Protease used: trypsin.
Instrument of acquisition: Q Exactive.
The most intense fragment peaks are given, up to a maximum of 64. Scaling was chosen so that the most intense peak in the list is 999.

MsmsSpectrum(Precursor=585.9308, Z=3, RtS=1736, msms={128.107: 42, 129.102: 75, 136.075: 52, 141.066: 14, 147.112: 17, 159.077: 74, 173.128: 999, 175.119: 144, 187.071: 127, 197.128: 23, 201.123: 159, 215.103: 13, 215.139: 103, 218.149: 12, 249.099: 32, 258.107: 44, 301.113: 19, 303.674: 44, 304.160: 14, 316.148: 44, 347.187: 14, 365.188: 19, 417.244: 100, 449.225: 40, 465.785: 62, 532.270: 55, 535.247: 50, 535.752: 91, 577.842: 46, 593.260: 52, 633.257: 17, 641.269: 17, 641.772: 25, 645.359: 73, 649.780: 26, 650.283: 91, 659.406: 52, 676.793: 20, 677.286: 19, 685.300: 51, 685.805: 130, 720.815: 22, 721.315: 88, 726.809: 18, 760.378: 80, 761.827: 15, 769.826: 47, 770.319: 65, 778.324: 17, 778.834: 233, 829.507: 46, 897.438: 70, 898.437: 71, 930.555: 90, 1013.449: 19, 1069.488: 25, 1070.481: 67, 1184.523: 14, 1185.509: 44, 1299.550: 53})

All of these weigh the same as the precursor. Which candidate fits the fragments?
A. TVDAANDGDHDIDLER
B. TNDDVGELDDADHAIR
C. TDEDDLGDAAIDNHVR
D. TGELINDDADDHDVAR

The answer is A, TVDAANDGDHDIDLER. Totals of matched b and y ions: 18 for A, 1 for B, 1 for C and 2 for D.

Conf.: 0.99
Peaks accounted for: 159.077 [int(DA-CO)] | 173.128 [a_2+] | 175.119 [y_1+] | 187.071 [int(DA)] | 201.123 [b_2+] | 215.103 [int(VD)] | 258.107 [int(DAA)] | 301.113 [int(AND)] | 304.160 [y_2+] | 316.148 [b_3+] | 417.244 [y_3+] | 449.225 [y_7++] | 532.270 [y_4+] | 535.247 [y_9++] | 641.269 [y_11-NH3++] | 641.772 [y_11-NH3++ isotope] | 645.359 [y_5+] | 649.780 [y_11++] | 676.793 [y_12-NH3++] | 685.300 [y_12++] | 720.815 [y_13++] | 726.809 [b_14++] | 760.378 [y_6+] | 769.826 [y_14-NH3++] | 778.324 [y_14++] | 897.438 [y_7+] | 898.437 [y_7+ isotope] | 1069.488 [y_9+] | 1184.523 [y_10+]